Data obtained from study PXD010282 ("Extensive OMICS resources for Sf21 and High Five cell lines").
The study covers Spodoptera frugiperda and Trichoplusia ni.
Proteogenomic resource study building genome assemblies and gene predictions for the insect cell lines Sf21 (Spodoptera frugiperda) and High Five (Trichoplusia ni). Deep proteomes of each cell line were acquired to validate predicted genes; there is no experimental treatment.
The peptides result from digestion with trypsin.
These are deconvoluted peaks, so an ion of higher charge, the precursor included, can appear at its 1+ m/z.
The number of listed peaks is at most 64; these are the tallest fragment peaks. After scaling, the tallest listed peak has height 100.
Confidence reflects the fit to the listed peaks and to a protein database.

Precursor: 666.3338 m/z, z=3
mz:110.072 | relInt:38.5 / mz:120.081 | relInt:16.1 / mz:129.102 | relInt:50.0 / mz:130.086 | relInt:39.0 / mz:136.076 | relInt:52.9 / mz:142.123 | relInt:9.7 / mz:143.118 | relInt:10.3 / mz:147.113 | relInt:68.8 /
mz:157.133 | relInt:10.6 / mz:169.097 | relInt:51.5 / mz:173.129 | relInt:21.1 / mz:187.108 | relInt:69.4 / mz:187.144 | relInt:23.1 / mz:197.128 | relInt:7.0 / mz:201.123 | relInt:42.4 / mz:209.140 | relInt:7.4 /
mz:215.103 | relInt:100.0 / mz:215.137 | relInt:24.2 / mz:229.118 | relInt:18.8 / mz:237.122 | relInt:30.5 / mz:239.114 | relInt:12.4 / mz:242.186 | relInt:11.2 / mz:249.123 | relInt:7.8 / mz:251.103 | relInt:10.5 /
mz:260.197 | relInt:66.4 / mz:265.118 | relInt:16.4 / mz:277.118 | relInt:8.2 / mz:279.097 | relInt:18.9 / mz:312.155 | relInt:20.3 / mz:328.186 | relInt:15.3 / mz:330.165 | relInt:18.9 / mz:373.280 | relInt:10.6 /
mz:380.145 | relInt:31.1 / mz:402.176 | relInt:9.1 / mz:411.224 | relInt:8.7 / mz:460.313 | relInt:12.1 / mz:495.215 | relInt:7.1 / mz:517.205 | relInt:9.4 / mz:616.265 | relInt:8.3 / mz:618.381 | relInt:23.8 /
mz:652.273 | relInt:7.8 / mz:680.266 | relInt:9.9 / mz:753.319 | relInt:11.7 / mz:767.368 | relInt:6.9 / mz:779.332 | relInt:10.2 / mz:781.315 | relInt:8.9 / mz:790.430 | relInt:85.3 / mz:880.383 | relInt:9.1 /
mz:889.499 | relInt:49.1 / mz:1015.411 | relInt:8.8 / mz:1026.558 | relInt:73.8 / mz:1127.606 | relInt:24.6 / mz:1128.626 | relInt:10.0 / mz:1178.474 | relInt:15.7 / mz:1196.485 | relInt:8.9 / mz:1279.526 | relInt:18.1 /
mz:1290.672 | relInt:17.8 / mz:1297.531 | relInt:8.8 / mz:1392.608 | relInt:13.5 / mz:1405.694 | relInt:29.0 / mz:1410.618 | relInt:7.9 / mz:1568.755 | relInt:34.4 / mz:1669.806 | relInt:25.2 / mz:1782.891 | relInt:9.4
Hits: {"VDLTYDYTHVGDSASILK": "99%"}
Mods: none
Formula: C89H137N21O31
Precursor mass error: +0.3 ppm
Explained intensity: 81%
Backbone bonds with an ion: 14 of 17
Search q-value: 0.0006
Precursor neutral mass: 1995.980 Da
Matched peaks:
mz:110.072 | relInt:38.5 | id:imm(H) / mz:120.081 | relInt:16.1 | id:? / mz:129.102 | relInt:50.0 | id:y1-H2O / mz:130.086 | relInt:39.0 | id:y1-NH3 / mz:136.076 | relInt:52.9 | id:imm(Y) / mz:142.123 | relInt:9.7 | id:? / mz:143.118 | relInt:10.3 | id:? / mz:147.113 | relInt:68.8 | id:y1 /
mz:157.133 | relInt:10.6 | id:? / mz:169.097 | relInt:51.5 | id:? / mz:173.129 | relInt:21.1 | id:internal-SI-CO / mz:187.108 | relInt:69.4 | id:a2 / mz:187.144 | relInt:23.1 | id:y3++ / mz:197.128 | relInt:7.0 | id:internal-LT-H2O / mz:201.123 | relInt:42.4 | id:internal-SI / mz:209.140 | relInt:7.4 | id:? /
mz:215.103 | relInt:100.0 | id:b2 / mz:215.137 | relInt:24.2 | id:internal-LT / mz:229.118 | relInt:18.8 | id:internal-DL / mz:237.122 | relInt:30.5 | id:internal-TY-CO / mz:239.114 | relInt:12.4 | id:internal-TH / mz:242.186 | relInt:11.2 | id:y2-H2O / mz:249.123 | relInt:7.8 | id:? / mz:251.103 | relInt:10.5 | id:internal-YD-CO /
mz:260.197 | relInt:66.4 | id:y2 / mz:265.118 | relInt:16.4 | id:internal-TY / mz:277.118 | relInt:8.2 | id:? / mz:279.097 | relInt:18.9 | id:internal-YD / mz:312.155 | relInt:20.3 | id:internal-DLT-H2O / mz:328.186 | relInt:15.3 | id:b3 / mz:330.165 | relInt:18.9 | id:internal-DLT / mz:373.280 | relInt:10.6 | id:y3 /
mz:380.145 | relInt:31.1 | id:internal-TYD / mz:402.176 | relInt:9.1 | id:internal-YTH / mz:411.224 | relInt:8.7 | id:b4-H2O / mz:460.313 | relInt:12.1 | id:y4 / mz:495.215 | relInt:7.1 | id:? / mz:517.205 | relInt:9.4 | id:internal-DYTH / mz:616.265 | relInt:8.3 | id:? / mz:618.381 | relInt:23.8 | id:y6 /
mz:652.273 | relInt:7.8 | id:? / mz:680.266 | relInt:9.9 | id:? / mz:753.319 | relInt:11.7 | id:? / mz:767.368 | relInt:6.9 | id:? / mz:779.332 | relInt:10.2 | id:? / mz:781.315 | relInt:8.9 | id:? / mz:790.430 | relInt:85.3 | id:y8 / mz:880.383 | relInt:9.1 | id:? /
mz:889.499 | relInt:49.1 | id:y9 / mz:1015.411 | relInt:8.8 | id:? / mz:1026.558 | relInt:73.8 | id:y10 / mz:1127.606 | relInt:24.6 | id:y11 / mz:1128.626 | relInt:10.0 | id:? / mz:1178.474 | relInt:15.7 | id:? / mz:1196.485 | relInt:8.9 | id:? / mz:1279.526 | relInt:18.1 | id:? /
mz:1290.672 | relInt:17.8 | id:y12 / mz:1297.531 | relInt:8.8 | id:? / mz:1392.608 | relInt:13.5 | id:? / mz:1405.694 | relInt:29.0 | id:y13 / mz:1410.618 | relInt:7.9 | id:? / mz:1568.755 | relInt:34.4 | id:y14 / mz:1669.806 | relInt:25.2 | id:y15 / mz:1782.891 | relInt:9.4 | id:y16